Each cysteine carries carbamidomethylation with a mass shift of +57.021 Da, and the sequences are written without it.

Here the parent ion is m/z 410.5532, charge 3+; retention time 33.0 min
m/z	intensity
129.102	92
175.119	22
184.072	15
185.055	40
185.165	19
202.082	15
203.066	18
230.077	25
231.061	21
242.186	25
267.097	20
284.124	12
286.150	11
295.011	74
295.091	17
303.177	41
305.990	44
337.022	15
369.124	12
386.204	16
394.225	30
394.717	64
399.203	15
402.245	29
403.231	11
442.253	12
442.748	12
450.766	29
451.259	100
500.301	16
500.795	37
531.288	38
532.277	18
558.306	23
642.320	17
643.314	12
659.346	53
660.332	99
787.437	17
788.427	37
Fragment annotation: 175.119 y1 | 303.177 y2 | 402.245 y3 | 531.288 y4 | 660.332 y5 | 788.427 y6 | 394.717 y6 2+ | 451.259 y7 2+ | 500.795 y8 2+ | 558.306 y9 2+ | 230.077 b2 | 286.150 y2-NH3 | 642.320 y5-H2O | 386.204 y6-NH3 2+ | 442.253 y7-H2O 2+ | 442.748 y7-NH3 2+ | 202.082 a2 | 242.186 int LK
Match: NDVLKQ[+0.9840]EVQR (prob. 0.95)
PTMs: deamidation on Q6; Molecular formula: C51H88N16O19; Protein: Sedoheptulokinase (SHPK, Q9UHJ6); Organism: Homo sapiens; Neutral mass: 1228.638 Da; Residues whose order the peaks leave open: none

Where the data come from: Species sampled: Homo sapiens. Peptides were generated by digestion with trypsin. The technique used to fragment the peptides was HCD.